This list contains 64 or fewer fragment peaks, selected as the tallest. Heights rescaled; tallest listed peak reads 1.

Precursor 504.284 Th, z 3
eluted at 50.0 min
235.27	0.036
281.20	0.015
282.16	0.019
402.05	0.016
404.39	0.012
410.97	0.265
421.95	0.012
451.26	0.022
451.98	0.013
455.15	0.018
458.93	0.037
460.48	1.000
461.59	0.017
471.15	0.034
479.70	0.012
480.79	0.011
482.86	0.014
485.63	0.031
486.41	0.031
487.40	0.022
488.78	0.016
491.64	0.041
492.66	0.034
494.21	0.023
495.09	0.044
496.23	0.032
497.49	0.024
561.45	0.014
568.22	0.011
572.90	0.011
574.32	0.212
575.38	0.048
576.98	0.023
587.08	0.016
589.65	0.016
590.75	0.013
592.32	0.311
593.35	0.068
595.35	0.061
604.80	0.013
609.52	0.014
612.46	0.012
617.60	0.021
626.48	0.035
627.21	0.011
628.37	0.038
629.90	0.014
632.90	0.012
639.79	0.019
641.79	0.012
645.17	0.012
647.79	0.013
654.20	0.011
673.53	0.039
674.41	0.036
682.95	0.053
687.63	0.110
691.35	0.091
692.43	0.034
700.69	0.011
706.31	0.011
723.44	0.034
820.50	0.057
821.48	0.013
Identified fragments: 723.44 (y6), 820.50 (y7 +P), 410.97 (y7^2), 460.48 (y8^2 +V), 687.63 (y12^2), 235.27 (b2 +HP), 592.32 (b5 +EID), 691.35 (b6 +V), 576.98 (b10^2), 626.48 (b11^2 +V), 682.95 (b12^2 +I), 574.32 (y10^2 or b5-H2O), 593.35 (b5+i), 692.43 (b6+i), 821.48 (y7+i)
First choice: HPEIDVPNLHVIK, firm
Mods: none | Molecular formula: C69H111N19O19 | Matched intensity: 69% | Bond coverage: 8 of 12

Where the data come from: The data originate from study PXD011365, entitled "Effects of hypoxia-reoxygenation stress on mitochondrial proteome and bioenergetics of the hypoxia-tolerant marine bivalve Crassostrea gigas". Organism of origin: Magallana gigas. Experimental condition: material: gill mitochondria. Peptides were produced with trypsin as the protease. Fragmentation: CID. Low-resolution MS/MS; allow 0.5 m/z on fragment masses.